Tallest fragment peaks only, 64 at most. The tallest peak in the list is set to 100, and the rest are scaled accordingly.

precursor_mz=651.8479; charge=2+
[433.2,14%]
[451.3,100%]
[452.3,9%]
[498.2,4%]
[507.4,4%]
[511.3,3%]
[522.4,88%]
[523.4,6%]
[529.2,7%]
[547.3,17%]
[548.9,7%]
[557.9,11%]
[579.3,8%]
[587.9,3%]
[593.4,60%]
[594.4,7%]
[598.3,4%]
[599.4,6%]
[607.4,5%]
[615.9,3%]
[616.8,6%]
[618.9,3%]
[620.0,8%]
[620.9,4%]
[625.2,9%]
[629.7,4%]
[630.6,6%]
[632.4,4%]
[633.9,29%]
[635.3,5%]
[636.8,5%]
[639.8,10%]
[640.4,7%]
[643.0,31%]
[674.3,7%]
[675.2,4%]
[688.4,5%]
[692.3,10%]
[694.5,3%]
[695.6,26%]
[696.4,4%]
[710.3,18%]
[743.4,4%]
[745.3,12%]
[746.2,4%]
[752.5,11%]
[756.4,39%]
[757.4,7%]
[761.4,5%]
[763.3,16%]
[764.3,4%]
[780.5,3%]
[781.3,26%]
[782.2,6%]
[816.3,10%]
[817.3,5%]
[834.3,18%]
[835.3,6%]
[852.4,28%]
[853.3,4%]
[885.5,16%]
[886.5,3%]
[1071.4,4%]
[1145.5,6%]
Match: TSTQEYAAK[TMTpro]
Conf.: 99%
Error: +1.9 ppm
Share of listed intensity explained: 67%
Bonds covered: 6 of 8
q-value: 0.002
Source protein: Calcium/calmodulin-dependent protein kinase type II subunit gamma (CAMK2G, Q13555)
Protein positions: 35-43
Neutral mass: 1301.681 Da
Order not fixed by the main ion series: T1-S2, T3-Q4
Marked peaks: 433.2 is y1-H2O, 451.3 is y1, 452.3 is y1 iso1, 522.4 is y2, 523.4 is y2 iso1, 529.2 is b5-H2O, 547.3 is b5, 557.9 is y7++, 593.4 is y3, 594.4 is y3 iso1, 643.0 is precursor-H2O++, 692.3 is b6-H2O, 710.3 is b6, 756.4 is y4, 757.4 is y4 iso1, 763.3 is b7-H2O, 781.3 is b7, 782.2 is b7 iso1, 834.3 is b8-H2O, 852.4 is b8, 853.3 is b8 iso1, 885.5 is y5, 886.5 is y5 iso1

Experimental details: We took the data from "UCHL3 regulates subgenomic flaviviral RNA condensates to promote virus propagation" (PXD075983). Biological source: Homo sapiens. For digestion, trypsin was used. Recorded with CID fragmentation (instrument: Q Exactive HF). The fragment scans are low resolution (about ±0.5 m/z).